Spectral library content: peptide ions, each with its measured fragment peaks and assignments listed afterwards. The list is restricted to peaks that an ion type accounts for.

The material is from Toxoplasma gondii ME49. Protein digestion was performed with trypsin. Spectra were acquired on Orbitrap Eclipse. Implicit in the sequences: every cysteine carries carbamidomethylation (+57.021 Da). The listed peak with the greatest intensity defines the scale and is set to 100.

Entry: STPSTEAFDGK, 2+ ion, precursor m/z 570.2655
84.044 8 imm(E-H2O)
84.081 19 imm(K-NH3)
102.055 12 imm(E)
120.080 10 imm(F)
129.102 43 y1-H2O
147.112 12 y1
157.096 16 int PS-CO
161.091 34 a2
185.092 37 int PS
189.087 22 b2
204.135 36 y2
466.229 21 y4
476.226 100 y9++
537.266 19 y5
666.309 18 y6
767.362 57 y7
836.380 16 y8-H2O
854.391 92 y8
951.445 85 y9
Confidence in the match: 99%

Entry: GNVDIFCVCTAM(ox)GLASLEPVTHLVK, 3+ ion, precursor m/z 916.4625
110.071 12 imm(H)
120.080 37 imm(F)
129.102 14 y1-H2O
143.118 11 int GL-CO
147.112 14 y1
155.045 13 b2-NH3
171.112 12 int GL
172.071 69 b2
173.128 11 int SL-CO
201.123 22 int SL
227.102 12 int EP
246.181 13 y2
260.104 14 int CV
271.140 24 b3
308.105 19 int FC
369.140 21 b4-NH3
386.166 42 b4
471.253 24 a5
496.325 20 y4
499.249 27 b5
597.369 20 y5
646.321 14 b6
793.491 100 y7
904.532 13 y8-H2O
921.973 14 y17++
1035.608 23 y9
1122.649 55 y10
1125.056 29 y20++
1193.680 64 y11
1363.785 41 y13
1446.828 13 y14-CH4SO
Confidence in the match: 90%